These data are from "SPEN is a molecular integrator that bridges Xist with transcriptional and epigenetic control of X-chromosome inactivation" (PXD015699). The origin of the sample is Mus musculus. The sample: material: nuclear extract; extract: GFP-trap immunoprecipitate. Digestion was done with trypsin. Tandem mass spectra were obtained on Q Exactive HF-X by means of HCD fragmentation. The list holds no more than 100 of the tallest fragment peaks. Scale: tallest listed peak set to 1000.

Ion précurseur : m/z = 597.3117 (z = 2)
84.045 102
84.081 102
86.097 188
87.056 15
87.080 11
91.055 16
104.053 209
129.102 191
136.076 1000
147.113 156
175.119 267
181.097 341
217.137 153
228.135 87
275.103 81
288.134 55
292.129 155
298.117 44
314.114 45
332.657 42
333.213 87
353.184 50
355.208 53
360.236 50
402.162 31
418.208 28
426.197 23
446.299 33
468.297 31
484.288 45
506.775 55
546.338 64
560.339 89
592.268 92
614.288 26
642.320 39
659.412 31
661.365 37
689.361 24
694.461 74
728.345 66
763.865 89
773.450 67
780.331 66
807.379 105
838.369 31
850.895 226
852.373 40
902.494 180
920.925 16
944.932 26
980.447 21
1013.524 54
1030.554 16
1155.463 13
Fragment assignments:
mz,ion
147.113,y1
333.213,y3
446.299,y4
560.339,y5
659.412,y6
773.450,y7
902.494,y8
1030.554,y9
292.129,b2
129.102,y1-H2O
1013.524,y9-NH3
506.775,y9-H2O^2
275.103,b2-NH3
228.135,int. NL
84.045,imm. E-H2O
84.081,imm. K-NH3
86.097,imm. L/I
87.056,imm. N
136.076,imm. Y
ID: YQENVNLSVK
Probability correct: 99%
Mods: none; Chemical formula: C52H84N14O18; Precursor error: +0.0 ppm; Bond coverage: 8 of 9; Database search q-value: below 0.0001; Precursor neutral mass: 1192.609 Da; Order not fixed by the main ion series: S8-V9